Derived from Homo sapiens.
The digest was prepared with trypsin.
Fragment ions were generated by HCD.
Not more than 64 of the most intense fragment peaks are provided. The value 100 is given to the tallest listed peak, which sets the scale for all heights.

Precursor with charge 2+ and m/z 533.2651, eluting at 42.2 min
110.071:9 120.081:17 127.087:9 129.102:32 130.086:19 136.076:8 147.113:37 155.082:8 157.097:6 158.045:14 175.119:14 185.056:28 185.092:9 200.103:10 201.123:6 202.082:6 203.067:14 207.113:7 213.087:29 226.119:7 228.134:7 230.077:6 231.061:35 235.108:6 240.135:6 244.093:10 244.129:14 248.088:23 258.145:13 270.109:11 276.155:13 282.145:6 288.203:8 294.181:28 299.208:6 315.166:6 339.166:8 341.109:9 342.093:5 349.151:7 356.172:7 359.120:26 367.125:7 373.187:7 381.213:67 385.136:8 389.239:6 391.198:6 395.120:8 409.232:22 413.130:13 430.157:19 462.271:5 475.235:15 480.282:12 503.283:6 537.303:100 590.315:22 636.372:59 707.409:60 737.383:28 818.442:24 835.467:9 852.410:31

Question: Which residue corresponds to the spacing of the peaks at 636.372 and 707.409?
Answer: Gap of 71.037 observed, consistent with residue mass 71.037 for alanine (A).

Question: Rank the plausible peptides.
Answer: N[Deamidated]DQAVGVSFK - 0.98

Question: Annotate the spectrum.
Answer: 147.113: y(1) | 294.181: y(2) | 381.213: y(3) | 480.282: y(4) | 537.303: y(5) | 636.372: y(6) | 707.409: y(7) | 835.467: y(8) | 231.061: b(2) | 359.120: b(3) | 430.157: b(4) | 129.102: y(1)-18 | 130.086: y(1)-17 | 462.271: y(4)-18 | 818.442: y(8)-17 | 409.232: y(8)-18(2+) | 341.109: b(3)-18 | 342.093: b(3)-17 | 413.130: b(4)-17 | 203.067: a(2) | 157.097: int. VG | 200.103: int. QA | 207.113: int. SF-28 | 226.119: int. GVS-18 | 228.134: int. AVG | 235.108: int. SF | 244.093: int. DQ | 244.129: int. GVS | 391.198: int. GVSF | 120.081: immonium F